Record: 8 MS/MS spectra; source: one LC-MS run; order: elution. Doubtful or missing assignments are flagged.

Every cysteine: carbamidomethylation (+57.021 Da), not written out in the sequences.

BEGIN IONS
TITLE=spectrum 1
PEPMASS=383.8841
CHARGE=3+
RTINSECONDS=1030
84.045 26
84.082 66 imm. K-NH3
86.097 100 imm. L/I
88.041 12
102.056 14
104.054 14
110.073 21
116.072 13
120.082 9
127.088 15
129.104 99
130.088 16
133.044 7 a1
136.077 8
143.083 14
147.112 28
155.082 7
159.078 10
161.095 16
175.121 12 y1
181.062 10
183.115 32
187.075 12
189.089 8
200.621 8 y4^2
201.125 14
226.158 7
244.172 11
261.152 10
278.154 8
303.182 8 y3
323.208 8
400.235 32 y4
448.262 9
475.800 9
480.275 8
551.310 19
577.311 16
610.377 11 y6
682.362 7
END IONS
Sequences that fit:
1) CGPPKPLPAGR (prob. 60%)
Measured neutral mass: 1148.630 Da

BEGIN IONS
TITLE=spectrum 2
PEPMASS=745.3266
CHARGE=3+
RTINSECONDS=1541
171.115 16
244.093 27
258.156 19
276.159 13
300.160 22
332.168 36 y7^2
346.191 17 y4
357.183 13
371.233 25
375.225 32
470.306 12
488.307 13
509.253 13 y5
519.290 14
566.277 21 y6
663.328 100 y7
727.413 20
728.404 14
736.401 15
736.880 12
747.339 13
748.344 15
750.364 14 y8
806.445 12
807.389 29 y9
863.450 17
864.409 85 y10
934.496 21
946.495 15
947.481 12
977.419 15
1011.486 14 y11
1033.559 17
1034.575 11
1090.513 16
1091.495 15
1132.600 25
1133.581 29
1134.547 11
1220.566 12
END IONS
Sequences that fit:
1) DGYNGYGGGPGGGNFGGSPGYGGGR (prob. 90%)
Backbone bonds with an ion: 8 of 24; Measured neutral mass: 2232.958 Da; Termini: one end was not made by the enzyme

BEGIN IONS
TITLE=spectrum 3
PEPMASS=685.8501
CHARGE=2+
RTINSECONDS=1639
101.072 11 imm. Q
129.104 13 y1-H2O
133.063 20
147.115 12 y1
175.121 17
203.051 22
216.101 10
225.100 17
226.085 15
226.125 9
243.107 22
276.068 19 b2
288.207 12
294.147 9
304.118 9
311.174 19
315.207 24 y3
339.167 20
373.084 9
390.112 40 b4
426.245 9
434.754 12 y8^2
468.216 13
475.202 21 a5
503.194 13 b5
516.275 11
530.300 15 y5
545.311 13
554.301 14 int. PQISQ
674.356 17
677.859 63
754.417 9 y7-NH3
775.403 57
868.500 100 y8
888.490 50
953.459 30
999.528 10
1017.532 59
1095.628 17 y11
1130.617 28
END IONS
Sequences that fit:
1) DCGGLPQISQPAK (prob. 99%)
Backbone bonds with an ion: 6 of 12; Measured neutral mass: 1369.686 Da; Termini: one end was not made by the enzyme

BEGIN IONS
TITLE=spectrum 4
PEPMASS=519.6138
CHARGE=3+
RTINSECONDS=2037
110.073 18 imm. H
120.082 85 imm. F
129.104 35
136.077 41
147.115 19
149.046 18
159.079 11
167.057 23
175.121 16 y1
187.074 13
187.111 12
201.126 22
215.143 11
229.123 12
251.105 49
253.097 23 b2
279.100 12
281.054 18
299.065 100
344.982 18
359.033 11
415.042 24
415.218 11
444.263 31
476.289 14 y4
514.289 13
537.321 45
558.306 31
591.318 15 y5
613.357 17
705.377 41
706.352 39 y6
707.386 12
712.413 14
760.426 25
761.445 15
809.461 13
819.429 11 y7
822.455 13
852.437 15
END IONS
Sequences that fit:
1) DHLKPFLDDSTLR (prob. 90%)
Backbone bonds with an ion: 6 of 12; Measured neutral mass: 1555.820 Da; Termini: one end was not made by the enzyme

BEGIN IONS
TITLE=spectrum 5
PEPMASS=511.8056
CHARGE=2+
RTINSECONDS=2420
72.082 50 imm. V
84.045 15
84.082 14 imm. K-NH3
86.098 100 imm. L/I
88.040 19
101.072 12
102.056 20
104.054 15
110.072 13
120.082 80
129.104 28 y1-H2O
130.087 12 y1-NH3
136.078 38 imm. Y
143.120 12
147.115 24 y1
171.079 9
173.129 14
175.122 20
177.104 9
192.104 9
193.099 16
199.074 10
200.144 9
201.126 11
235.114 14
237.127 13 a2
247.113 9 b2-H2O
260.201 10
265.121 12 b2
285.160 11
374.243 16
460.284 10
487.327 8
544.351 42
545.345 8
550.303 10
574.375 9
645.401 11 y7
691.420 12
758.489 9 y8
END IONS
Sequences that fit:
1) YTIAVASLGK (prob. 35%)
Measured neutral mass: 1021.597 Da

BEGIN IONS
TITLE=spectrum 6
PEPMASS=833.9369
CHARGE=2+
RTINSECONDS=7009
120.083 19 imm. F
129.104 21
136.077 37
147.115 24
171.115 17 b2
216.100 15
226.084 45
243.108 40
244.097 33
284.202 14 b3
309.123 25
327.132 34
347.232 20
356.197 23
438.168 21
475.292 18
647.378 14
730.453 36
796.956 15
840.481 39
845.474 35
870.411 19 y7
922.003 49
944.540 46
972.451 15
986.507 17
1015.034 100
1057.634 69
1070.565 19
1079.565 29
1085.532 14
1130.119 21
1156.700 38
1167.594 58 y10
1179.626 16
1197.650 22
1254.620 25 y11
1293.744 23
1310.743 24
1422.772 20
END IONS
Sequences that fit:
1) GLLESPSIFNFTADR (prob. 75%)
Measured neutral mass: 1665.859 Da

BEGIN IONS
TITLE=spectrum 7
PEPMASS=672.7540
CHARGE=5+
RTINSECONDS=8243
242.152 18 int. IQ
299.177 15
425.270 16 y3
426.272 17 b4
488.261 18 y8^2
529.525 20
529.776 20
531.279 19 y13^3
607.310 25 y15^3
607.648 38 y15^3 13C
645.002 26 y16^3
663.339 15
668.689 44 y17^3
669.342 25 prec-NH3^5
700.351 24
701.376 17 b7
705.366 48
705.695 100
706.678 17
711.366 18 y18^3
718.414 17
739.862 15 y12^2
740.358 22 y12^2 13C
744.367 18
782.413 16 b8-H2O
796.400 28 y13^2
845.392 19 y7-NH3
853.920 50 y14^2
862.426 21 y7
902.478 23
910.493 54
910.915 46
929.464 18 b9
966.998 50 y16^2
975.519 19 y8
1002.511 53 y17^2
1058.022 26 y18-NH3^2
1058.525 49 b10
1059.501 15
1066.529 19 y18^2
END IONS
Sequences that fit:
1) ALIQMGSVEEAVQALIDLHNHDLGENHHLR (prob. 90%)
Backbone bonds with an ion: 14 of 29; Measured neutral mass: 3358.734 Da; Termini: one end was not made by the enzyme

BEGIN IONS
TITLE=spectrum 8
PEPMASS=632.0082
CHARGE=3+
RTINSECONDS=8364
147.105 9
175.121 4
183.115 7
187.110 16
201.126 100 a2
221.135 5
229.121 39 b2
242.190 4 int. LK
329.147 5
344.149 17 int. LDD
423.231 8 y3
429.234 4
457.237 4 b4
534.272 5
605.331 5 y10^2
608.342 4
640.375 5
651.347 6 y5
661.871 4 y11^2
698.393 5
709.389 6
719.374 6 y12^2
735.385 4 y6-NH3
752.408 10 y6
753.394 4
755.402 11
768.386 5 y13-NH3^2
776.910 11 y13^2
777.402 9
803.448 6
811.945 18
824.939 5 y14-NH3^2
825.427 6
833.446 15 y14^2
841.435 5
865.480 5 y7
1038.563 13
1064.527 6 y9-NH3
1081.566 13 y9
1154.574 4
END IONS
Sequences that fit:
1) DLLDDLKSELTGK(carb)FEK (prob. 70%)
2) DLLDDLK(carb)SELTGKFEK (prob. 10%)
Measured neutral mass: 1893.003 Da

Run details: The sample material stems from Homo sapiens. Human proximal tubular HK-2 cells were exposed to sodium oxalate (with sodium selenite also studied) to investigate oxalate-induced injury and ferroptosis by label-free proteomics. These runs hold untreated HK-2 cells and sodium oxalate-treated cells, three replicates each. The sample: strain: HK-2; material: cells; treatment: sodium oxalate. Digestion enzyme: trypsin. Acquired on Q Exactive with HCD.